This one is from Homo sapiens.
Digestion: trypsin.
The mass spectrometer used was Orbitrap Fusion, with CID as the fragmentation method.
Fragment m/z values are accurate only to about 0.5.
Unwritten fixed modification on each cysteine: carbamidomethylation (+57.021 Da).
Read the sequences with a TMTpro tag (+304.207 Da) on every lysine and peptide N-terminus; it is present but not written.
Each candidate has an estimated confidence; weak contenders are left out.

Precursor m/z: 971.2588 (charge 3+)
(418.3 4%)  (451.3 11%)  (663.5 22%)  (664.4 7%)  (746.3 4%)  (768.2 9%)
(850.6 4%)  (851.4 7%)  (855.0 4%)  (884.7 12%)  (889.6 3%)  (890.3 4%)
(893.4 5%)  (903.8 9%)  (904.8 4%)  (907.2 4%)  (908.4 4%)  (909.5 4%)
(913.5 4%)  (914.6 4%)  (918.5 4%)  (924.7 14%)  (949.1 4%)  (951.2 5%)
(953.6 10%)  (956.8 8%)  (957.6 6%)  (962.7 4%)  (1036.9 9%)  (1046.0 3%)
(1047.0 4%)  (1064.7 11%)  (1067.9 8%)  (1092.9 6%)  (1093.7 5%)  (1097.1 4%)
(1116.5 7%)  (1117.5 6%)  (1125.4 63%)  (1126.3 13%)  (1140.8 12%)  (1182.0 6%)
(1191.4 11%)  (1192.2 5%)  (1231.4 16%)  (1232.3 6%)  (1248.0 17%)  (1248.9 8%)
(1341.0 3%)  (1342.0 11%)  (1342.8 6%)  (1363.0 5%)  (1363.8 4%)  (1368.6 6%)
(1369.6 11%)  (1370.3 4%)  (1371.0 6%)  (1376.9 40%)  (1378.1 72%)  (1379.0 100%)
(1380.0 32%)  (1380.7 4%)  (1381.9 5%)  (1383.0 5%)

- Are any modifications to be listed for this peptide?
  No, none to report.

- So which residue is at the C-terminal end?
  Lysine (K)

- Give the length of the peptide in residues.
  It contains 18 residues.

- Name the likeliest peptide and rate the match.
  LITKPSEGTTLRVEDLVK
How sure: very high

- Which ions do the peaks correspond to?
    1378.1 b7
  1125.4 b15²⁺
  1376.9 y9
  663.5 y3
  1248.0 y17²⁺
  1231.4 b17²⁺
  924.7 y14²⁺
  1140.8 y15²⁺
  451.3 y1
  1064.7 b4
  1191.4 y16²⁺
  953.6 b12²⁺
  768.2 y11²⁺
  1067.9 b14²⁺
  664.4 y3 iso1
  418.3 b1
  889.6 y5-H2O